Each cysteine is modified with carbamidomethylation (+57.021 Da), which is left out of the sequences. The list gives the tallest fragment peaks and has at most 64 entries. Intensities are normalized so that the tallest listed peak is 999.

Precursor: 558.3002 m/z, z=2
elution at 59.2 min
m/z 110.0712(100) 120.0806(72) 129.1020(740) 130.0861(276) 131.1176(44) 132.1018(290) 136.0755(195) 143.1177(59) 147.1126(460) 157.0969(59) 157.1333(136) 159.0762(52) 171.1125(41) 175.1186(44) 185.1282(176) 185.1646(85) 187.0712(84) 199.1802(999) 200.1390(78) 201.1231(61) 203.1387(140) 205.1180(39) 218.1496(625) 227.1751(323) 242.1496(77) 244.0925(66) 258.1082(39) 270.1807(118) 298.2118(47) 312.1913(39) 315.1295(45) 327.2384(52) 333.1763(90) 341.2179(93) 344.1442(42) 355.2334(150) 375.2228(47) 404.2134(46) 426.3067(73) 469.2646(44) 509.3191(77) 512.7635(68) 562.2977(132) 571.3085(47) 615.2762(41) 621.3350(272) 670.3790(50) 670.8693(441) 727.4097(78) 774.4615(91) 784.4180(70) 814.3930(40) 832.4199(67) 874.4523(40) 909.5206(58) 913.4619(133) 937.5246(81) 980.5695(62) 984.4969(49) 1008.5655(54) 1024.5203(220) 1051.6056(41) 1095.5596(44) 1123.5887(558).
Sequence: VKVDEVGGEAL (prob. 90%)
Modified residues: none
Elemental formula: C48H82N12O18
Intensity explained: 11%
Bonds covered: 6 of 10
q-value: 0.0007
Measured neutral mass: 1114.586 Da
Fragment annotation: 132.1018: y1, 203.1387: y2, 327.2384: b3, 571.3085: b5, 670.3790: b6, 784.4180: b8, 913.4619: b9, 984.4969: b10, 185.1282: y2-H2O

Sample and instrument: The analysed material came from Bos taurus. Recorded for this sample: material: rod outer segment membranes. Proteolytic enzyme: trypsin. Spectra were recorded on Orbitrap Exploris 480 using HCD fragmentation.